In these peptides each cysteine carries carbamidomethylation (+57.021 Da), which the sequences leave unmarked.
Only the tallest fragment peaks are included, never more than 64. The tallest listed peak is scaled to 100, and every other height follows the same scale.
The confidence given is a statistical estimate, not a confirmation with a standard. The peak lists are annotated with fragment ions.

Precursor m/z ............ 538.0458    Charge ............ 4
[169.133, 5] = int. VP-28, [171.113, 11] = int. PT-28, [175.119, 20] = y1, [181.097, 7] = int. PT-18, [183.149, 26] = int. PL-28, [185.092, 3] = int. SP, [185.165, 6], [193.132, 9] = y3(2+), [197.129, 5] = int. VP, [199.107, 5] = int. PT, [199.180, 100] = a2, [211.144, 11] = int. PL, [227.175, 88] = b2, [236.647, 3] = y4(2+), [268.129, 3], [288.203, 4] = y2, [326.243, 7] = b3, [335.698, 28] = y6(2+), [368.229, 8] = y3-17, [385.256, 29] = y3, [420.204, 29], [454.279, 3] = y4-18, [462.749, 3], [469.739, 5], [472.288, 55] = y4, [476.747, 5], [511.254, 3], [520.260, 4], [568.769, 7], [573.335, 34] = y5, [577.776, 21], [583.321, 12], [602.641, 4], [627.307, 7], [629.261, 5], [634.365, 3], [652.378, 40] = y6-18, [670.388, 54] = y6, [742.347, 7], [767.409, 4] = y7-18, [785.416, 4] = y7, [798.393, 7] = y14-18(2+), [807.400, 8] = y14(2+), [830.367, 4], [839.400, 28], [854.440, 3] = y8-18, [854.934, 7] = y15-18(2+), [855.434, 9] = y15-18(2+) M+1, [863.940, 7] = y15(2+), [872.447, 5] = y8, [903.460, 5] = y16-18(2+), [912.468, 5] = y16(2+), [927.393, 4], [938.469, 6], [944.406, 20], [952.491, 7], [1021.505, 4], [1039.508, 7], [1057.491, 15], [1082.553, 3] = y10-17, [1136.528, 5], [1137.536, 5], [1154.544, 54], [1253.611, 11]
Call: IIVPLNN[Deamidated]RENISDPTSPLR
Posterior probability: 35%
Competing matches: IIVPLN[Deamidated]NRENISDPTSPLR [30%]; IIVPLNNREN[Deamidated]ISDPTSPLR [30%]
Positional isomers that this scan does not fully resolve.
From protein: Immunoglobulin J chain (JCHAIN, P01591)
Organism: Homo sapiens

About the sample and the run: Sample: Homo sapiens. Sample conditions: material: urine; method: Orbitrap Exploris 480, FAIMS 3 compensation voltages, 180 min gradient. Peptides were produced with trypsin as the protease. Fragmentation | HCD.